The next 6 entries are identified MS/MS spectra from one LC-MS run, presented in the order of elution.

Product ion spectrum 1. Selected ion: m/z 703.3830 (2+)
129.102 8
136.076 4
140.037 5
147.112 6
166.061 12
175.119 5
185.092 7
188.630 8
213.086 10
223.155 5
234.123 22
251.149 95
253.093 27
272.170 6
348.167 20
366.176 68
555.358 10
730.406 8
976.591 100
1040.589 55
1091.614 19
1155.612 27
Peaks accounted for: y1 at 175.119, internal DP-CO at 185.092, internal DP at 213.086, a2 at 223.155, b2 at 251.149, internal HD at 253.093, y2 at 272.170, b3-H2O at 348.167, b3 at 366.176, y5 at 555.358, y9-CH4SO at 976.591, y9 at 1040.589, y10-CH4SO at 1091.614, y10 at 1155.612
Match: LHDPQLM[Oxidation]GIIPR (prob. 0.90)

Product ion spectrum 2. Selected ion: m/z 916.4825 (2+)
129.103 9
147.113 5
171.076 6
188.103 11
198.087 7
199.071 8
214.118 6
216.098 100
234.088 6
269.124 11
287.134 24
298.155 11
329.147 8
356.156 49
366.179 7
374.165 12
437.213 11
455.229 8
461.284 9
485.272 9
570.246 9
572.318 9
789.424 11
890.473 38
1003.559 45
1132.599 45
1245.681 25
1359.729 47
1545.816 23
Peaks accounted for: y1-H2O at 129.103, y1 at 147.113, a2 at 188.103, b2-H2O at 198.087, b2-NH3 at 199.071, internal VN at 214.118, b2 at 216.098, b3-H2O at 269.124, b3 at 287.134, internal AEQ at 329.147, b4-H2O at 356.156, b4 at 374.165, b5-H2O at 455.229, y3 at 461.284, b6-NH3 at 570.246, y4-NH3 at 572.318, y6 at 789.424, y7 at 890.473, y8 at 1003.559, y9 at 1132.599, y10 at 1245.681, y11 at 1359.729, y13 at 1545.816
Match: NTASVNLELTAEQWKK (prob. 0.99)
Source protein: Kinesin heavy chain isoform 5A (KIF5A, Q12840); Taxon: Homo sapiens

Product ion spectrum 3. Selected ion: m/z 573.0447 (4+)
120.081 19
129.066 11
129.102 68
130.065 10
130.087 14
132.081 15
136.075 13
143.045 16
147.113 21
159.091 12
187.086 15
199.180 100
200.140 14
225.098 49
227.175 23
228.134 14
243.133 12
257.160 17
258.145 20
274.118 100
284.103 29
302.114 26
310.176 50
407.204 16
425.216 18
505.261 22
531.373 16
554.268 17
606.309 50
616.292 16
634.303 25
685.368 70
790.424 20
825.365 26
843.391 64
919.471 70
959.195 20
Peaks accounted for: immonium F at 120.081, y1-H2O at 129.102, y1-NH3 at 130.087, y1 at 147.113, b2 at 225.098, y2-H2O at 257.160, y2-NH3 at 258.145, b4-H2O at 407.204, b4 at 425.216, y4 at 505.261, b5-H2O at 554.268, y5-H2O at 616.292, y5 at 634.303, b6 at 685.368
Match: SHSIFLINIKQENMETEQK (prob. 0.90)
Source protein: Kinesin heavy chain isoform 5A (KIF5A, Q12840); Taxon: Homo sapiens

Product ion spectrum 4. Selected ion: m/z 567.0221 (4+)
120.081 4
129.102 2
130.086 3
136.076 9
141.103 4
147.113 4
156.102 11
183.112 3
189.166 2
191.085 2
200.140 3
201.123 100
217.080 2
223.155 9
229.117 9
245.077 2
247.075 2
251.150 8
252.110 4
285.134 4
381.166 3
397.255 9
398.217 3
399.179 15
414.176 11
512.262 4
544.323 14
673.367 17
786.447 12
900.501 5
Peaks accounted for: immonium F at 120.081, y1-H2O at 129.102, y1-NH3 at 130.086, immonium Y at 136.076, y1 at 147.113, a2 at 201.123, internal DE-CO at 217.080, internal HI-CO at 223.155, b2 at 229.117, internal DE at 245.077, internal MD at 247.075, internal HI at 251.150, internal NH at 252.110, internal FH at 285.134, y3 at 397.255, internal FHI at 398.217, internal FNH at 399.179, internal EFH at 414.176, internal IFNH at 512.262, y4 at 544.323, y5 at 673.367, y6 at 786.447, y7 at 900.501
Match: DIFNHIYSMDENLEFHIK (prob. 0.90)
Source protein: Kinesin heavy chain isoform 5A (KIF5A, Q12840); Taxon: Homo sapiens

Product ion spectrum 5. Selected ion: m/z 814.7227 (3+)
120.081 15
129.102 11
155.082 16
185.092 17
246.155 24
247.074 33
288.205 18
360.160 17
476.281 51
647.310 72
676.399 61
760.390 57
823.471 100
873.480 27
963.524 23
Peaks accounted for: immonium F at 120.081, internal PG at 155.082, b2 at 247.074, y2 at 288.205, b3 at 360.160, y4 at 476.281, y6 at 676.399, y7 at 823.471, y9-CH4SO at 963.524
Match: MDLPGVSIADEGETGM[Oxidation]FSLSTIR (prob. 0.85)
Source protein: pre-rRNA 2'-O-ribose RNA methyltransferase FTSJ3 (FTSJ3, Q8IY81); Taxon: Homo sapiens

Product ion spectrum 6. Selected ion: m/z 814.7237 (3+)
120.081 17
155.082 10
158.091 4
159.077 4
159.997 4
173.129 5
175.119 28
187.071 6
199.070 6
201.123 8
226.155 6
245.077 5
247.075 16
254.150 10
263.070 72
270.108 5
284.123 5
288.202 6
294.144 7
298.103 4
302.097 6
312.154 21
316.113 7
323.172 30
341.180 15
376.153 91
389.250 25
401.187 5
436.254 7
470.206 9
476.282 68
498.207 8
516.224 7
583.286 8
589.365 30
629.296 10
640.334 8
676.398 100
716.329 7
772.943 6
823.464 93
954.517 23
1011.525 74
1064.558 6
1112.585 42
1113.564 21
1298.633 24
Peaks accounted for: immonium F at 120.081, internal PG at 155.082, y1-NH3 at 158.091, internal TG at 159.077, internal SI-CO at 173.129, y1 at 175.119, internal AD at 187.071, b2-CH4SO at 199.070, internal SI at 201.123, internal DE at 245.077, internal PGV at 254.150, b2 at 263.070, y2 at 288.202, internal ADE-H2O at 298.103, internal DEG at 302.097, b3-CH4SO at 312.154, internal ADE at 316.113, internal PGVS at 341.180, b3 at 376.153, y3 at 389.250, y4 at 476.282, y5 at 589.365, b6 at 629.296, y6 at 676.398, b7 at 716.329, y7 at 823.464, y9 at 1011.525, y10 at 1112.585, y12 at 1298.633
Match: M[Oxidation]DLPGVSIADEGETGMFSLSTIR (prob. 0.99)
Source protein: pre-rRNA 2'-O-ribose RNA methyltransferase FTSJ3 (FTSJ3, Q8IY81); Taxon: Homo sapiens

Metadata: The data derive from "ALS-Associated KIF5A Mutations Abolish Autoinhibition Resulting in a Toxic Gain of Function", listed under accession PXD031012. Sample species: Homo sapiens. The study asks how ALS-linked KIF5A mutations causing exon 27 skipping alter the motor protein's function and interactions. V5-tagged wild-type KIF5A or the ALS mutant lacking exon 27 was expressed in a neuroblastoma cell line, immunoprecipitated, and its interacting proteins were identified by LC-MS/MS. Digestion was done with trypsin.